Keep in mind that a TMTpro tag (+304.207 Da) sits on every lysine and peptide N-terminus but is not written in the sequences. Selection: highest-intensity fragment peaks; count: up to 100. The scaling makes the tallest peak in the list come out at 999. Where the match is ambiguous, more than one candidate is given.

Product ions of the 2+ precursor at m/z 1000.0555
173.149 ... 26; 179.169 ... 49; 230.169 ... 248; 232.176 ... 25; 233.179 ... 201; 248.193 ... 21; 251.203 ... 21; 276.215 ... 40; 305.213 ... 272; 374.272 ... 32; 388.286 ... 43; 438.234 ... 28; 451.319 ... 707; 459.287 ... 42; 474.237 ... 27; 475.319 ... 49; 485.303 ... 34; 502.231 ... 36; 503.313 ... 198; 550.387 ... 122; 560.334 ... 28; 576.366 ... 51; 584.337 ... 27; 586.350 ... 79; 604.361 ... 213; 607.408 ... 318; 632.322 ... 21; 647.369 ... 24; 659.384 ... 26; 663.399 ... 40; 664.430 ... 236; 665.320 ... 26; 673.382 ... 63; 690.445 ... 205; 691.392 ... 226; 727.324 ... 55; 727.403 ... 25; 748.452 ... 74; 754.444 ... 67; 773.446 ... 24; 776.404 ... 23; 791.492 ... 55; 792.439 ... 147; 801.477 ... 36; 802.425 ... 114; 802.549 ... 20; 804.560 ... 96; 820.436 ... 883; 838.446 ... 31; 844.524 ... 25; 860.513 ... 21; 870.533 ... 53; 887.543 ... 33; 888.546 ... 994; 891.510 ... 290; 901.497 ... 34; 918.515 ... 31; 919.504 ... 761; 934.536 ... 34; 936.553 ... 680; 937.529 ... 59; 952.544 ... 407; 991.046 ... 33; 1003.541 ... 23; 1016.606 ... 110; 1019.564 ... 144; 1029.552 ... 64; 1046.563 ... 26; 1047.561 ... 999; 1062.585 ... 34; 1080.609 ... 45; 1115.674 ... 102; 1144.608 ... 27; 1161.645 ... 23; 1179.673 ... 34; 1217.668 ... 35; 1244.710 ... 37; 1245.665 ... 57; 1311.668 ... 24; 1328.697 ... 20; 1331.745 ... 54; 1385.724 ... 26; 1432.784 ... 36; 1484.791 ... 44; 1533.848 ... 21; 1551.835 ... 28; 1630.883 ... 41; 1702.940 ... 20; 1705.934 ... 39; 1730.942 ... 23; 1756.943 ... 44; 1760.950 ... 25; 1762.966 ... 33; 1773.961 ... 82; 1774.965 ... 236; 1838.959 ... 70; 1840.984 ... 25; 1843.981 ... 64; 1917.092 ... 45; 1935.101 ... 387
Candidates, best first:
* PTTSEVQPTM[Oxidation]GVK	0.99
Molecular formula: C74[13C]14H149N17[15N]4O28S | Monoisotopic mass: 1998.0953 Da | Error: +0.6 ppm | Cleavages seen: 11 of 12 | Protein: Mitochondrial brown fat uncoupling protein 1 (Ucp1, P12242) | Taxon: Mus musculus | Neutral mass: 1998.096 Da
Interpreted peaks:
cleaved tag	305.213
a1	374.272
y1	451.319
a2	475.319
b2-H2O	485.303
internal PTM[Oxidation]GV	502.231
b2	503.313
y2	550.387
a3	576.366
b3-H2O	586.350
b3	604.361
y3	607.408
a4	663.399
b4-H2O	673.382
y4-CH4SO	690.445
b4	691.392
y4	754.444
y5-CH4SO	791.492
a5	792.439
b5-H2O	802.425
b5	820.436
y6-CH4SO	888.546
a6	891.510
b6-H2O	901.497
b6	919.504
y6-H2O	934.536
y6	952.544
precursor-H2O 2+	991.046
y7-CH4SO	1016.606
a7	1019.564
b7-H2O	1029.552
b7	1047.561
y7-H2O	1062.585
y7	1080.609
y8-CH4SO	1115.674
b8	1144.608
y8	1179.673
a9	1217.668
y9-CH4SO	1244.710
b9	1245.665
b10-CH4SO	1328.697
y10-CH4SO	1331.745
b11-CH4SO	1385.724
y11-CH4SO	1432.784
b12-CH4SO	1484.791
y12-CH4SO	1533.848

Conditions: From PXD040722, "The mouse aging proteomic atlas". The biological material was derived from Mus musculus. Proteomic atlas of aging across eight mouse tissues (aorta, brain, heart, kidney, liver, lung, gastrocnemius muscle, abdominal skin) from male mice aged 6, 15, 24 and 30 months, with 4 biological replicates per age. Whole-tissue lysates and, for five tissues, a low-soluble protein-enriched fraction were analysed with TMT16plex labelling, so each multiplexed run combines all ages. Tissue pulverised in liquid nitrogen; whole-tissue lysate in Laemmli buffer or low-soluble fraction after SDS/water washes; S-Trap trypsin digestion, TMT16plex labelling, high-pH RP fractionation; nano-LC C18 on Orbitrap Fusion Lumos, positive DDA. Sample conditions: strain: C57BL/6J; genotype: wild type; mixed in run: ages 6, 15, 24 and 30 months. The peptides result from digestion with trypsin. MS used: Orbitrap Fusion Lumos.